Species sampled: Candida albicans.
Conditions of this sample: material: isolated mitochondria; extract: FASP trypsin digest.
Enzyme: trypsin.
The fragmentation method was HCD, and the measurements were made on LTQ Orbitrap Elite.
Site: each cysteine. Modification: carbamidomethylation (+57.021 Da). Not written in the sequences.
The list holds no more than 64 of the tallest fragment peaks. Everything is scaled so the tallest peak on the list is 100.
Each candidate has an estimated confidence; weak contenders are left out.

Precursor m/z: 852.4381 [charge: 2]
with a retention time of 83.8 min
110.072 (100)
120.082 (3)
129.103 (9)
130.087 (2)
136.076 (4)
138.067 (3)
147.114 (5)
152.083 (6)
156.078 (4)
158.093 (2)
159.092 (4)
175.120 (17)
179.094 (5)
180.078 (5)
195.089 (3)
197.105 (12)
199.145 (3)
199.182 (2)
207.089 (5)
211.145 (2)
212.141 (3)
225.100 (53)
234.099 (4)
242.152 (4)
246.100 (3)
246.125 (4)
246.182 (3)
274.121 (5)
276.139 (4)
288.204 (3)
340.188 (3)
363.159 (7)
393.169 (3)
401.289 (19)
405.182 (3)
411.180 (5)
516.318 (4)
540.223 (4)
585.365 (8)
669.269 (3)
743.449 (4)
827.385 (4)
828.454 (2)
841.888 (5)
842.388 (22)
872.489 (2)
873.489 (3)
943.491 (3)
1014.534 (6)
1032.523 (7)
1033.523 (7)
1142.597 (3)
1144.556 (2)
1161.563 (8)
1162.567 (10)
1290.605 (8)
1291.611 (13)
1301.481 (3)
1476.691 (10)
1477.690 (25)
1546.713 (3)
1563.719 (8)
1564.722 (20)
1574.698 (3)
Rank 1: M(+15.99)KETAIAN(+0.98)GWPLEVK
Estimated confidence: fairly confident
Elemental formula: C76H122N18O24S; Calculated monoisotopic mass: 1702.8600 Da; Error: +1.0 ppm; Explained intensity: 10%; Bonds covered: 7 of 14; Source protein: Aconitate hydratase, mitochondrial (ACO1, P82611); Species: Candida albicans; Order not fixed by the main ion series: M1-K2, T4-I6, N8-W10, P11-E13
Matched peaks: 129.103 y1-H2O, 130.087 y1-NH3, 147.114 y1, 159.092 imm(W), 212.141 b2-CH4SO, 246.182 y2, 276.139 b2, 405.182 b3, 585.365 y5, 943.491 y8, 1014.534 y9